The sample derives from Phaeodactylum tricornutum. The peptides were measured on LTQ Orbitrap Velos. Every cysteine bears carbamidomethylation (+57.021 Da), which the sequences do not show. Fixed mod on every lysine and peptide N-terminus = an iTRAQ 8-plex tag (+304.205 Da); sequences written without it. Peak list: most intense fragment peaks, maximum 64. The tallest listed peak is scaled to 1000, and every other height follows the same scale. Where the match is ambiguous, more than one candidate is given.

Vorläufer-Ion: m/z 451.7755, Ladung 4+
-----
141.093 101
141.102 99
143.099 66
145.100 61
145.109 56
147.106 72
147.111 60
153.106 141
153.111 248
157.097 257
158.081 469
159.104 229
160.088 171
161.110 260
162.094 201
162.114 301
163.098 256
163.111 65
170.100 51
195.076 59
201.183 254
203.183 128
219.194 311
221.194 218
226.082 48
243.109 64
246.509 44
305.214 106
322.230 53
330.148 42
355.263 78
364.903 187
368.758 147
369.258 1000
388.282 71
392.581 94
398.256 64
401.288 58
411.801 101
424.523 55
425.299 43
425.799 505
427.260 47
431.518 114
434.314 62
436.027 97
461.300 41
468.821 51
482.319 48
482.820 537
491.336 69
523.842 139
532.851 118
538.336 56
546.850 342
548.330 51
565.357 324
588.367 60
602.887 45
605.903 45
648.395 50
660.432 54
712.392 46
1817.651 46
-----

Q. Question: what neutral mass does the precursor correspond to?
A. Subtract 1.00728 from the m/z and multiply the result by 4: 1803.073 Da.

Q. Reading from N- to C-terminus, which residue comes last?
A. Lysine, symbol K.

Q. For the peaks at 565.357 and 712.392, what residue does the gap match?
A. The spacing comes out at 147.035. That corresponds to methionine (M) with oxidation, residue mass 147.035.

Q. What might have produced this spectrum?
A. KINQM(+15.99)NK - high, 99%

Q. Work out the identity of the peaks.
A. 565.36 = y2, 712.39 = y3, 369.26 = b1^2, 425.80 = b2^2, 482.82 = b3^2, 546.85 = b4^2, 548.33 = y2-17, 648.40 = y3-64, 538.34 = b4-17^2, 305.21 = whole tag

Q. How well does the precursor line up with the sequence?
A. The deviation from the calculated m/z of 451.7774 is -4.2 ppm.

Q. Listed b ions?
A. b1, b2, b3 and b4.